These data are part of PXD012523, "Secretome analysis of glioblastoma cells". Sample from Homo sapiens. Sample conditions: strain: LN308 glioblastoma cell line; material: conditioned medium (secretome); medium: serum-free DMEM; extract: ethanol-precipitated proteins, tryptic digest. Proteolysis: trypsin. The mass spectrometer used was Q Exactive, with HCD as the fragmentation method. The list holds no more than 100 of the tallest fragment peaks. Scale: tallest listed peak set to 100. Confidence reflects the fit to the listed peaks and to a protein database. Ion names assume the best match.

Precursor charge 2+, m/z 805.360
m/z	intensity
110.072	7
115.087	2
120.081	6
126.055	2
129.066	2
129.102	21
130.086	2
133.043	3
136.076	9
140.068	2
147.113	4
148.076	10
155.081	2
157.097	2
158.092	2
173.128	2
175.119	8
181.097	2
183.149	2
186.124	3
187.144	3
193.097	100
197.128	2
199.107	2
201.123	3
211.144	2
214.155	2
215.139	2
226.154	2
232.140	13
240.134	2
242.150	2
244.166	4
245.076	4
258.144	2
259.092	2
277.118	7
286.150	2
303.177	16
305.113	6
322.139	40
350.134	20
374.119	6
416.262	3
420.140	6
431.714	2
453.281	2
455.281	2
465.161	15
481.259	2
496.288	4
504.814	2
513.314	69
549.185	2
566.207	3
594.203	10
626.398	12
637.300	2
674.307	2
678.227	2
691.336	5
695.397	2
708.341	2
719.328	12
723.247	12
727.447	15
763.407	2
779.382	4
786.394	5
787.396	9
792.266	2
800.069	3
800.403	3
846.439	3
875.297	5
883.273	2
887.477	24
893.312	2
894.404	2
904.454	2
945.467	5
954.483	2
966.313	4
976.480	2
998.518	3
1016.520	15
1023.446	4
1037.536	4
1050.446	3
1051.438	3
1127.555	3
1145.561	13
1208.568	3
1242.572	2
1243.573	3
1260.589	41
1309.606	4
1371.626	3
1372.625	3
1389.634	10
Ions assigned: y1 +R at 175.119 | y2 +G at 232.140 | y3 +A at 303.177 | y4 +I at 416.262 | y5 +P at 513.314 | y6 +L at 626.398 | y7 +T at 727.447 | y8 +C(cam) at 887.477 | y9 +E at 1016.520 | y10 +E at 1145.561 | y11 +D at 1260.589 | y12 +E at 1389.634 | b2 +(cam)-YE at 350.134 | b3 +D at 465.161 | b4 +E at 594.203 | b5 +E at 723.247 | b6 +C(cam) at 883.273 | y1-NH3 at 158.092 | y3-NH3 at 286.150 | y5-NH3 at 496.288 | y10-H2O at 1127.555 | y11-H2O at 1242.572 | y12-H2O at 1371.626 | b7-H2O at 966.313 | a1 at 193.097 | a2 at 322.139 | a4 at 566.207 | AG internal at 129.066 | LP-CO internal at 183.149 | TL-CO internal at 187.144 | TL-H2O internal at 197.128 | LP internal at 211.144 | TL internal at 215.139 | IAG internal at 242.150 | ED internal at 245.076 | EE internal at 259.092 | EDE internal at 374.119 | imm. C(cam) at 133.043 | imm. Y at 136.076 | y11-H2O 13C at 1243.573 | y12-H2O 13C at 1372.625
Assignment: (cam)-YEDEEC(cam)TLPIAGR, 85%
Chemical formula: C67H104N18O26S
Monoisotopic mass: 1608.7090 Da
Intensity explained: 71%
Backbone bonds with an ion: 12 of 12
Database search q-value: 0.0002
Precursor neutral mass: 1608.705 Da